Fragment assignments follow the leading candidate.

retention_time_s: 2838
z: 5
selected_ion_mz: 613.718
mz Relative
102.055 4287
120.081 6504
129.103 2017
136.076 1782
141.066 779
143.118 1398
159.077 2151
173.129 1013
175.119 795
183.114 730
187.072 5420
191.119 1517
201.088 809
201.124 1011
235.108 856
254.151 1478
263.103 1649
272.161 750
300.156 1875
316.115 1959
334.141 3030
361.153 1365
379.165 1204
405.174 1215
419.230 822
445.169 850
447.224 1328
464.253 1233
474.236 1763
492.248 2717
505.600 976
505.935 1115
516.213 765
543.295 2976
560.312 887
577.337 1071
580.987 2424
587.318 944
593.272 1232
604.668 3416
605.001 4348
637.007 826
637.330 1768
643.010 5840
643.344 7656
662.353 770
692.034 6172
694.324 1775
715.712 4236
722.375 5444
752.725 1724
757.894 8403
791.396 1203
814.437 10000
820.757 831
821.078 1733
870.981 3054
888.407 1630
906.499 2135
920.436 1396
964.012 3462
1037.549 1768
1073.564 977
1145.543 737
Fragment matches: 175.119 [y1] | 593.272 [y5] | 694.324 [y6] | 888.407 [y8] | 1145.543 [y10] | 637.330 [y11 2+] | 722.375 [y13 2+] | 757.894 [y14 2+] | 505.600 [y14 3+] | 814.437 [y15 2+] | 543.295 [y15 3+] | 870.981 [y16 2+] | 580.987 [y16 3+] | 906.499 [y17 2+] | 604.668 [y17 3+] | 964.012 [y18 2+] | 643.010 [y18 3+] | 1037.549 [y19 2+] | 692.034 [y19 3+] | 715.712 [y20 3+] | 820.757 [y23 3+] | 201.124 [b2] | 272.161 [b3] | 492.248 [b5] | 662.353 [b7] | 791.396 [b8] | 920.436 [b9] | 183.114 [b2-H2O] | 254.151 [b3-H2O] | 474.236 [b5-H2O] | 587.318 [b6-H2O] | 173.129 [a2] | 464.253 [a5] | 141.066 [int(SA-H2O)] | 159.077 [int(SA)] | 187.072 [int(GE)] | 201.088 [int(EA)] | 235.108 [int(AY)] | 263.103 [int(FD)] | 300.156 [int(IGE)] | 316.115 [int(GEE)] | 334.141 [int(AFD)] | 379.165 [int(SAYG)] | 447.224 [int(FDAI)] | 102.055 [Imm-E] | 120.081 [Imm-F] | 136.076 [Imm-Y] | 505.935 [y14 3+ isotope] | 605.001 [y17 3+ isotope] | 643.344 [y18 3+ isotope]
Ranking: {"LSAYGIGEEAFDAIIAGLKEKGHTAMSER": "99%"}
Mods: none | Elemental formula: C134H214N36O44S | Monoisotopic mass: 3063.5335 Da | Explained intensity: 88% | Cleavages seen: 20 of 28 | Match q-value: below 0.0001 | Protein: Alcohol dehydrogenase, iron-containing (DVU_2201, Q729Z6) | Taxon: Nitratidesulfovibrio vulgaris | Order taken from the database: L1-S2, Y4-G5, G17-L18, E20-K21, G22-H23, A25-E28

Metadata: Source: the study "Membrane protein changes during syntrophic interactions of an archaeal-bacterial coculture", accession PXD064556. The study's record names Nitratidesulfovibrio vulgaris str. Hildenborough and Methanococcus maripaludis S2. Conditions of this sample: material: whole cells; medium: CCMA medium, anaerobic, 37 °C; time: stationary phase. The peptides come from proteins digested with trypsin. Mass spectrometer Orbitrap Exploris 480, fragmentation HCD.